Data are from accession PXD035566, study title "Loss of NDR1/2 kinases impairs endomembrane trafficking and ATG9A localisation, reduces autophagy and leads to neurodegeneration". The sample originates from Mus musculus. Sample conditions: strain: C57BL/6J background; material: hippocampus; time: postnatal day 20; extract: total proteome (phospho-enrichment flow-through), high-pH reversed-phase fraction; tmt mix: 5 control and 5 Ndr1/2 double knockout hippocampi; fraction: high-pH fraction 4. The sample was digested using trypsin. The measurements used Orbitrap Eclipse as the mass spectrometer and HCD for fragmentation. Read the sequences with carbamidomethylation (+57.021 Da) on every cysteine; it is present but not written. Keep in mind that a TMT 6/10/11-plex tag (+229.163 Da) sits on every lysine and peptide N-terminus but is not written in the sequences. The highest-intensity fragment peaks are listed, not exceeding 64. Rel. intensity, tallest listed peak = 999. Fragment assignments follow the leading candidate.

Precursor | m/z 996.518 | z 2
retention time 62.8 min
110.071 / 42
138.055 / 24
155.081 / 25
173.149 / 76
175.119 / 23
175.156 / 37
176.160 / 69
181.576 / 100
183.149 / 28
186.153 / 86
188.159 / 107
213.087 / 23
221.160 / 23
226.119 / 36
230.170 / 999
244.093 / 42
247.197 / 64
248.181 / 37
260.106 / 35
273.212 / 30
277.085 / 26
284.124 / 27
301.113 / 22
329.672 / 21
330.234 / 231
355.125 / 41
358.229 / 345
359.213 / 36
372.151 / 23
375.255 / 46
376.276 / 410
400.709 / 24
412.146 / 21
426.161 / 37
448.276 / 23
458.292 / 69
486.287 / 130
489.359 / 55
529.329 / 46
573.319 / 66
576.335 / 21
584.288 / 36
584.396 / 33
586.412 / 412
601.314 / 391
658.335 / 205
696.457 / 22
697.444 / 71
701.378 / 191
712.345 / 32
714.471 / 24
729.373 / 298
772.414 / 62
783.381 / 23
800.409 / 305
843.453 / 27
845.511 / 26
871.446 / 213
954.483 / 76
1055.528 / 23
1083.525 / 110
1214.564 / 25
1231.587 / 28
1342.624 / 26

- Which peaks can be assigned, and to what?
  226.119,int(QP)
230.170,cleaved tag
244.093,int(QD)
260.106,int(MQ)
277.085,int(M[Oxidation]E)
301.113,int(QDG)
330.234,a1
358.229,b1
372.151,int(QDGA)
376.276,y1
458.292,a2
486.287,b2
489.359,y2
573.319,a3
584.288,b3-NH3
586.412,y3
601.314,b3
658.335,b4
696.457,y4-H2O
697.444,y4-NH3
701.378,a5
712.345,b5-NH3
714.471,y4
729.373,b5
772.414,a6
783.381,b6-NH3
800.409,b6
843.453,a7
845.511,y5
871.446,b7
954.483,b8-CH4SO
1083.525,b9-CH4SO
1214.564,b10-CH4SO
1342.624,b11-CH4SO

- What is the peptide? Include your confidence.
  QQDGAAAM[Oxidation]EMQPLK
Posterior probability: 98%

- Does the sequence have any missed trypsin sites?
  The peptide contains none.